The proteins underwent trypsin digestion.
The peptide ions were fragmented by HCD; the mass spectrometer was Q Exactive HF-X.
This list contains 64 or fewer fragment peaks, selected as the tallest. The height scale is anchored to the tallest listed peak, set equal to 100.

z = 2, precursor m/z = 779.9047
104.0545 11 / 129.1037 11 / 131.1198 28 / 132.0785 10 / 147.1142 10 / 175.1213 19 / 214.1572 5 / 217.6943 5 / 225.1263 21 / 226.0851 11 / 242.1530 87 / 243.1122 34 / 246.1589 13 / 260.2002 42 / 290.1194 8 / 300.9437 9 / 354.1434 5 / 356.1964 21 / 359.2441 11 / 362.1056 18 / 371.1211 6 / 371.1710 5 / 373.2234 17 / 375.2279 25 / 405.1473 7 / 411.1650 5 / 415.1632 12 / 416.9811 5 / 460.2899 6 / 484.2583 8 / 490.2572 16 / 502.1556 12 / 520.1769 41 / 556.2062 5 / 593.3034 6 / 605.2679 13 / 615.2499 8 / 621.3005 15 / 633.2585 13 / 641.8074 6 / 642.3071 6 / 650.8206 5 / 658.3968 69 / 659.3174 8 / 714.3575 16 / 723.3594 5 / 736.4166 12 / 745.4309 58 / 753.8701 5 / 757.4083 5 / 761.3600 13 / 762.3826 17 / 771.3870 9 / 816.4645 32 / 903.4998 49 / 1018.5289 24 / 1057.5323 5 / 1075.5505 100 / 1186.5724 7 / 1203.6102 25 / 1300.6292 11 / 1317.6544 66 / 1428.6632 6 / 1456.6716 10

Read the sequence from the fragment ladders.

At charge 2+, a precursor m/z of 779.9047 gives a neutral mass of 1557.795 Da.

y ions: C-terminus first, starting mass water plus a proton (19.018):
y1 175.1213: +156.1035 = R
y2 246.1589: +71.0376 = A
y3 359.2441: +113.0852 = L/I
y4 460.2899: +101.0458 = T
y6 658.3968: +198.1069 = a gap, perhaps P + T
y7 745.4309: +87.0341 = S
y8 816.4645: +71.0336 = A
y9 903.4998: +87.0353 = S
y10 1018.5289: +115.0291 = D
y11 1075.5505: +57.0216 = G
y12 1203.6102: +128.0597 = Q
y13 1317.6544: +114.0442 = N
Last y ion to MH+: 241.15 = a gap, perhaps L/I + Q

From the N-terminus, the b series, with one proton (1.007) as its origin:
b2 242.1530: +241.1457 = a gap, perhaps L/I + Q
b3 356.1964: +114.0434 = N
b4 484.2583: +128.0619 = Q

Combined: [241.1457]NQGDSAS[198.1069]TLAR. These steps give only the mass of each gap. L is written for L/I.

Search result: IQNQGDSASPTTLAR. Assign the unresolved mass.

241.1457 Da is IQ, whose residues add up to 241.143.
198.1069 Da is PT, whose residues add up to 198.100.
Total: 1557.775 Da calculated, 1557.795 Da from the precursor.

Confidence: very high, 99%
Fragment assignments: 1075.5505 y11; 242.1530 b2; 658.3968 y6; 1317.6544 y13; 745.4309 y7; 903.4998 y9; 243.1122 internal QN; 816.4645 y8; 1203.6102 y12; 1018.5289 y10; 356.1964 b3; 225.1263 b2-NH3; 175.1213 y1; 714.3575 y14-H2O²⁺; 246.1589 y2; 415.1632 internal NQGD; 359.2441 y3; 1300.6292 y13-NH3; 771.3870 precursor-NH3²⁺; 484.2583 b4; 1186.5724 y12-NH3; 460.2899 y4; 593.3034 y12-H2O²⁺; 371.1710 internal QNQ; 1057.5323 y11-H2O; 650.8206 y13-NH3²⁺; 723.3594 y14²⁺; 214.1572 a2